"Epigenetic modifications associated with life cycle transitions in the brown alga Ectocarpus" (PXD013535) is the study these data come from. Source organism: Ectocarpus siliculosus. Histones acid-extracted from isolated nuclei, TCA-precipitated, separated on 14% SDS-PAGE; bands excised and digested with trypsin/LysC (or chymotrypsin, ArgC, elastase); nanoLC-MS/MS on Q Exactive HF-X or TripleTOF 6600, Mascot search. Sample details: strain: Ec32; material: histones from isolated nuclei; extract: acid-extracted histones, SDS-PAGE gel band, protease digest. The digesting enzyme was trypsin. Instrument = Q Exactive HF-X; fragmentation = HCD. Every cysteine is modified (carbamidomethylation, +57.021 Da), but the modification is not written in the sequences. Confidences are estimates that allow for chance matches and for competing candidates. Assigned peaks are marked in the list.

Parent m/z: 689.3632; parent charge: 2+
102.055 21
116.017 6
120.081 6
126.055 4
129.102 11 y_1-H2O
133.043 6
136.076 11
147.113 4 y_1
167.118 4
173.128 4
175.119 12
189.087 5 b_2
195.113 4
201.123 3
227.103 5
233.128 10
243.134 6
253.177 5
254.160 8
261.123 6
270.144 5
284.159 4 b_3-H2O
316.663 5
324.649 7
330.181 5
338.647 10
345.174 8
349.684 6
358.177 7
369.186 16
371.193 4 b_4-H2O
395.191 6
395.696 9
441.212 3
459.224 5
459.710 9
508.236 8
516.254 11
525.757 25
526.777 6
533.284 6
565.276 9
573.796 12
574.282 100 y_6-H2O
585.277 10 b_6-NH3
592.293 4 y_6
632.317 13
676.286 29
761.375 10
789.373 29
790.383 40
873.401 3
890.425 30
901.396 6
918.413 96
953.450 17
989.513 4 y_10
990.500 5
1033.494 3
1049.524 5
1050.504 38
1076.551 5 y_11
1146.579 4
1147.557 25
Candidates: {"TSLSVNALTADGTK": "probable, 90%"}
Chemical formula: C57H100N16O23 | Error: -2.1 ppm | Matched intensity: 19% | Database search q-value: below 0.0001 | Source protein: Uncharacterized protein (Esi_0182_0044, D8LGZ6) | Position in protein: 286-299 | Protein's organism: Ectocarpus siliculosus | Residues whose order the peaks leave open: T1-S2, V5-L8, T9-T13